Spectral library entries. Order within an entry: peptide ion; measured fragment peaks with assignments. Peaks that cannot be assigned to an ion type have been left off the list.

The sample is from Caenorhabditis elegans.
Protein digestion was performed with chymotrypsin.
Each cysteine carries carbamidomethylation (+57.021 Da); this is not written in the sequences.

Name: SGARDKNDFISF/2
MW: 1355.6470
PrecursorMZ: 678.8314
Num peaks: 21
120.081 318 F immonium
145.061 65 b2+
166.086 303 y1+
201.123 74 int. IS
230.077 43 int. ND
235.108 134 y2-H2O+
253.118 315 y2+
263.103 60 int. DF
372.200 58 b4+
544.265 46 b10-NH3++
615.321 104 b6+
729.365 214 b7+
826.381 124 b8-H2O+
844.393 999 b8+
963.466 699 a9+
973.449 254 b9-H2O+
974.440 51 b9-NH3+
991.462 570 b9+
1076.550 734 a10+
1104.543 111 b10+
1191.581 47 b11+
Chance of being right: 99%